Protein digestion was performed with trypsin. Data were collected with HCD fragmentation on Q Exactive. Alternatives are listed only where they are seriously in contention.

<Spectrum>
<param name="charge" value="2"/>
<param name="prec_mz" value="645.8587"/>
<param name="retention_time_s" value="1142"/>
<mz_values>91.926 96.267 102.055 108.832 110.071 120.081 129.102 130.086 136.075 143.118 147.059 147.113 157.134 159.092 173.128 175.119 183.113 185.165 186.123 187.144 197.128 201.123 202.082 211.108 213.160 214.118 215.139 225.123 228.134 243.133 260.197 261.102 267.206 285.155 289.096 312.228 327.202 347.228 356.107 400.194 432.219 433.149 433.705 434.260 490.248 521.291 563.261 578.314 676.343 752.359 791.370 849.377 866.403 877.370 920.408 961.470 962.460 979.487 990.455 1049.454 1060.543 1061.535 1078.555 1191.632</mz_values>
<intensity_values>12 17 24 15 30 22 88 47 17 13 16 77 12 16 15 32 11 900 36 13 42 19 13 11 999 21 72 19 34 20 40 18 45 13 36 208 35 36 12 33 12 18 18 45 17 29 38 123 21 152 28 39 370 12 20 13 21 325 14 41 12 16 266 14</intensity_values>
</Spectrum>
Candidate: VLVINC[+71.0371]GSSSLK [fairly confident]
PTMs: propionamide on C6
Chemical formula: C55H99N15O18S
Mass error: +1.2 ppm
Share of listed intensity explained: 84%
Cleavages seen: 11 of 11
Protein match: Acetate kinase (ackA, F4LVK7)
Taxon: Tepidanaerobacter acetatoxydans
Neutral mass: 1289.703 Da
Order not shown by the fragments: none
Labelled peaks: y(1)-H2O 129.102, y(1)-NH3 130.086, y(1) 147.113, internal-SL-CO 173.128, internal-SL-H2O 183.113, a(2) 185.165, internal-SL 201.123, b(2) 213.160, internal-IN 228.134, y(2) 260.197, internal-NC[+71.0371]-CO 261.102, internal-NC[+71.0371] 289.096, b(3) 312.228, internal-VIN 327.202, y(3) 347.228, internal-NC[+71.0371]GS 433.149, y(8)^2 433.705, y(4) 434.260, y(9)^2 490.248, y(5) 521.291, y(6) 578.314, y(7) 752.359, y(8)-NH3 849.377, y(8) 866.403, y(9)-H2O 961.470, y(9)-NH3 962.460, y(9) 979.487, y(10)-H2O 1060.543, y(10)-NH3 1061.535, y(10) 1078.555, y(11) 1191.632